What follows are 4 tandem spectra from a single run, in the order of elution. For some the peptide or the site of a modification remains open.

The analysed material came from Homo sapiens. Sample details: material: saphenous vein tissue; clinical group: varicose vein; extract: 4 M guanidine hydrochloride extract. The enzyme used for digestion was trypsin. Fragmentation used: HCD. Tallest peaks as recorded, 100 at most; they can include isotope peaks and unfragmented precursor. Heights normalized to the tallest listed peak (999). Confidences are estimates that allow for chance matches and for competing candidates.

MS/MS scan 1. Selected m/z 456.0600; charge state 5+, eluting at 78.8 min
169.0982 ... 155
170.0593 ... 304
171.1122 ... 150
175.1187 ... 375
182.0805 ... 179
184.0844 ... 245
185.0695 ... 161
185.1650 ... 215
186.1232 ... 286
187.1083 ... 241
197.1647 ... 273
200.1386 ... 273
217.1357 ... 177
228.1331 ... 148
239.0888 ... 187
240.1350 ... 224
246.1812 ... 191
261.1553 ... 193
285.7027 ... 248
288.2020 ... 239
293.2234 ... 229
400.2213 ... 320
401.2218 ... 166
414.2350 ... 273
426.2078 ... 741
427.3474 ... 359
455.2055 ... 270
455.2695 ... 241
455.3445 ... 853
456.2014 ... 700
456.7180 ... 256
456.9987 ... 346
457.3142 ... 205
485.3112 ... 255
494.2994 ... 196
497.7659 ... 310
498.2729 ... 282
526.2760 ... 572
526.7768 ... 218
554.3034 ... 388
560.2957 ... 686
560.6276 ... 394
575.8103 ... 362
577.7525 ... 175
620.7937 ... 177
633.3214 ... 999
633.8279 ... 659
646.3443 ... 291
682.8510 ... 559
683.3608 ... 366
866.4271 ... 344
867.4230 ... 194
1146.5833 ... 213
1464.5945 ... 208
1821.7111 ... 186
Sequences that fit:
1) IKVSGLGEKVDVGKDQEFTVK [very likely]
Error: +9.3 ppm
Intensity explained: 40%
Source protein: Filamin-A (FLNA, P21333)
Protein positions: 974-994
Observed mass: 2275.264 Da
Order taken from the database: I1-G5, G7-K9, D15-E17, F18-T19, V20-K21
Ion assignments:
- int(GLG), 228.1331
- y(2), 246.1812
- int(DVGK), 400.2213
- int(DVGK)+i, 401.2218
- int(GEKV), 414.2350
- a(5), 457.3142
- b(5), 485.3112
- y(4), 494.2994
- y(8)(2+), 497.7659
- y(9)(2+), 526.2760
- y(9)(2+)+i, 526.7768
- y(15)(3+), 560.2957
- y(15)(3+)+i, 560.6276
- y(10)(2+), 575.8103
- y(11)(2+), 633.3214
- y(11)(2+)+i, 633.8279
- y(12)(2+), 682.8510
- y(7), 866.4271
- y(7)+i, 867.4230

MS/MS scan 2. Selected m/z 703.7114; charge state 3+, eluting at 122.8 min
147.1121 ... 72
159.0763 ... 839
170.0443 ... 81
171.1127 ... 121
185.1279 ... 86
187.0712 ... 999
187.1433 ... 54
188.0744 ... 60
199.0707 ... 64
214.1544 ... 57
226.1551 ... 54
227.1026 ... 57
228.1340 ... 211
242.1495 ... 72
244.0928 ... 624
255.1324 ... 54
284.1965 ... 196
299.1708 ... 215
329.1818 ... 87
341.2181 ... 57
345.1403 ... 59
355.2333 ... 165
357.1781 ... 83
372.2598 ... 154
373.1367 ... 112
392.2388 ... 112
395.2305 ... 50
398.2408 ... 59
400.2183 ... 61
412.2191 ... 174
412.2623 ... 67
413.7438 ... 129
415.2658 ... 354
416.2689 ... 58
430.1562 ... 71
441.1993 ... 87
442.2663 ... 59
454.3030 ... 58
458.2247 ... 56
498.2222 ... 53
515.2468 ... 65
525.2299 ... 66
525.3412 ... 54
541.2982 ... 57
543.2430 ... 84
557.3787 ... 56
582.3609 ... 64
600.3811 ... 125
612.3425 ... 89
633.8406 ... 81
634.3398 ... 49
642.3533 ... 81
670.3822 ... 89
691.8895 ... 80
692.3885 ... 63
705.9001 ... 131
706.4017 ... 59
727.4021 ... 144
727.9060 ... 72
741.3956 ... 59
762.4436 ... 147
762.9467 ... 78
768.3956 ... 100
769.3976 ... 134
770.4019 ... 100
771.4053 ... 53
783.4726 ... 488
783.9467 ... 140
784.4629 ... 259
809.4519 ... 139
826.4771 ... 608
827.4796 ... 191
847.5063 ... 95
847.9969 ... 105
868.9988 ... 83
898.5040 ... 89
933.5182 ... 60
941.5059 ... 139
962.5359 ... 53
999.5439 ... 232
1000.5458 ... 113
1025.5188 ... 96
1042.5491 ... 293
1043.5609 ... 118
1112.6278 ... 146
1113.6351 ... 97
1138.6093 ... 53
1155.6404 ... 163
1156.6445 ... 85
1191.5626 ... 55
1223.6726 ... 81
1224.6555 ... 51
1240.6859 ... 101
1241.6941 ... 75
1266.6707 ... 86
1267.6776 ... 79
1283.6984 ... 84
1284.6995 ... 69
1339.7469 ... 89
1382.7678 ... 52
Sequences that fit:
1) DAGEGLLAVQITDPEGKPK[+43.0058]K [very likely]
2) DAGEGLLAVQITDPEGK[+43.0058]PKK [long shot]
Error: +0.5 ppm
Intensity explained: 66%
Source protein: Filamin-A (FLNA, P21333)
Protein positions: 1574-1593
Observed mass: 2108.112 Da
Order taken from the database: D1-A2, P14-E15, G16-K17, P18-K19
Ion assignments (first sequence):
- y(1), 147.1121
- a(2), 159.0763
- int(GL), 171.1127
- int(LA), 185.1279
- b(2), 187.0712
- b(2)+i, 188.0744
- int(QI-CO), 214.1544
- int(KP), 226.1551
- int(PE), 227.1026
- int(VQ), 228.1340
- int(QI), 242.1495
- b(3), 244.0928
- int(GLL), 284.1965
- int(AVQ), 299.1708
- int(VQI), 341.2181
- a(4), 345.1403
- int(GLLA), 355.2333
- int(GEGL), 357.1781
- b(4), 373.1367
- y(3)-NH3, 398.2408
- int(PEGK), 412.2191
- y(7)(2+), 413.7438
- y(3), 415.2658
- y(3)+i, 416.2689
- b(5), 430.1562
- int(VQIT), 442.2663
- int(QITD), 458.2247
- a(6), 515.2468
- b(6)-H2O, 525.2299
- b(6), 543.2430
- y(5), 600.3811
- y(11)-NH3(2+), 633.8406
- y(11)-NH3(2+)+i, 634.3398
- y(11)(2+), 642.3533
- y(12)(2+), 691.8895
- y(12)(2+)+i, 692.3885
- y(13)(2+), 727.4021
- y(13)(2+)+i, 727.9060
- y(14)(2+), 783.9467
- y(7)-NH3, 809.4519
- y(7), 826.4771
- y(7)+i, 827.4796
- y(16)(2+), 868.9988
- y(17)(2+), 933.5182
- y(8), 941.5059
- y(9)-NH3, 1025.5188
- y(9), 1042.5491
- y(9)+i, 1043.5609
- y(10)-NH3, 1138.6093
- y(10), 1155.6404
- y(10)+i, 1156.6445
- y(11)-NH3, 1266.6707
- y(11)-NH3+i, 1267.6776
- y(11), 1283.6984
- y(11)+i, 1284.6995
- y(12), 1382.7678

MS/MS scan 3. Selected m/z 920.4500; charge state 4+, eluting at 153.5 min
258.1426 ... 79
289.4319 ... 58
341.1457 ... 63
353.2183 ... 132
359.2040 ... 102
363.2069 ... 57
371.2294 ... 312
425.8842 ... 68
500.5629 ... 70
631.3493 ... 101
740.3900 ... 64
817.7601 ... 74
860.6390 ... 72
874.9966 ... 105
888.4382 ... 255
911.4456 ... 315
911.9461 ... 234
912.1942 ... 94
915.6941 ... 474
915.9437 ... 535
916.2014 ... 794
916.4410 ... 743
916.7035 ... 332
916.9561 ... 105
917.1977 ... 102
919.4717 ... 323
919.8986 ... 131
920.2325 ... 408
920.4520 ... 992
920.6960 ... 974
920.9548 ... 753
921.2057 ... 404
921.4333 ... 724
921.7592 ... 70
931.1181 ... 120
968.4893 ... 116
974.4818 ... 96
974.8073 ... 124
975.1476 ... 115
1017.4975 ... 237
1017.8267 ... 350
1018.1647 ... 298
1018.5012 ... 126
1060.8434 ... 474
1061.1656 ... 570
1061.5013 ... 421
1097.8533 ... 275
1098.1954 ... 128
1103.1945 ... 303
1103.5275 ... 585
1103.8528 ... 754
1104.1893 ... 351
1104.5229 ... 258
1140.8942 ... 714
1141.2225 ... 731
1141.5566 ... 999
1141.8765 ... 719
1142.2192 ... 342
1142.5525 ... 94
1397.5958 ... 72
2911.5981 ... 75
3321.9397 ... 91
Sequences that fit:
1) EKLQEEMLQREEAENTLQSFRQ[+0.9840]DVDNASLAR [long shot]
2) EKLQEEMLQREEAENTLQ[+0.9840]SFRQDVDNASLAR [long shot]
3) EKLQEEMLQREEAENTLQSFRQDVDNASLAR with an M+1 precursor [long shot]
4) EKLQEEMLQREEAEN[+0.9840]TLQSFRQDVDNASLAR [long shot]
Observed mass: 3677.771 Da
Ion assignments (first sequence):
- b(2), 258.1426
- b(3)-H2O, 353.2183
- b(3), 371.2294
- y(6), 631.3493
- y(16)(2+), 911.4456
- y(16)(2+)+i, 911.9461
- p-H2O(4+), 915.9437
- p-NH3(4+), 916.2014
- y(24)(3+), 931.1181
- y(17)(2+), 968.4893
- y(27)(3+), 1060.8434

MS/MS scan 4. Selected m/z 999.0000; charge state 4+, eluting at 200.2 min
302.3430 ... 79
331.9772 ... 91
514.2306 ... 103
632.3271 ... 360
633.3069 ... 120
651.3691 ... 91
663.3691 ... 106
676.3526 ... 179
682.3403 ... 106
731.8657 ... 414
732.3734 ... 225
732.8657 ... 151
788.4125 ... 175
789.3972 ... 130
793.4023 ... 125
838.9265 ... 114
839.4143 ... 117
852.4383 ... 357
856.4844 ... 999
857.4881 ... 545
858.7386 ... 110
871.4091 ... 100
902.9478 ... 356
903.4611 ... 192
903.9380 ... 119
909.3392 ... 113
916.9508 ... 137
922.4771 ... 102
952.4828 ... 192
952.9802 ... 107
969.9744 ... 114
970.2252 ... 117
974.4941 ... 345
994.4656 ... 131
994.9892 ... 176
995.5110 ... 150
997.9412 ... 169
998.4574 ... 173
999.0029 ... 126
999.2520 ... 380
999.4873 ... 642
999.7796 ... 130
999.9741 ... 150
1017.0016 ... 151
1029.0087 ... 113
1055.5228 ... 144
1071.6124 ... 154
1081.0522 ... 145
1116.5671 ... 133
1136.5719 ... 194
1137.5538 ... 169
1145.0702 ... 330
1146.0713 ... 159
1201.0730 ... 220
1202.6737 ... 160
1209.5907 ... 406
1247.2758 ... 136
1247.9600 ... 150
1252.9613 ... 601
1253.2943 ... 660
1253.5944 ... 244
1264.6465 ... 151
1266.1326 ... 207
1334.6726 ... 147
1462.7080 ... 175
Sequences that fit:
1) VHEEEIRELQAQLQEQQ[+0.9840]VQVEMDMSKPDLTAALR [toss-up]
2) VHEEEIRELQAQLQEQ[+0.9840]QVQVEMDMSKPDLTAALR [long shot]
3) VHEEEIRELQAQLQEQQVQVEMDMSKPDLTAALR with an M+1 precursor [long shot]
Source protein: Desmin (DES, P17661)
Protein positions: 242-275
Observed mass: 3991.971 Da
Ion assignments (first sequence):
- b(10)(2+), 632.3271
- b(12)(2+), 731.8657
- b(12)(2+)+i, 732.3734
- b(13)(2+), 788.4125
- y(14)(2+), 789.3972
- y(15)(2+), 838.9265
- b(14)(2+), 852.4383
- y(8), 856.4844
- y(8)+i, 857.4881
- y(16)(2+), 902.9478
- b(15)(2+), 916.9508
- y(17)(2+), 952.4828
- y(17)(2+)+i, 952.9802
- p(4+), 999.0029
- p(4+)+i, 999.2520
- y(18)(2+), 1017.0016
- y(10), 1071.6124
- y(19)(2+), 1081.0522
- y(20)-H2O(2+), 1136.5719
- y(21)-NH3(2+), 1201.0730
- y(11), 1202.6737
- y(21)(2+), 1209.5907
- y(32)(3+), 1252.9613
- y(32)(3+)+i, 1253.2943
- y(22)(2+), 1266.1326
- b(11), 1334.6726
- b(12), 1462.7080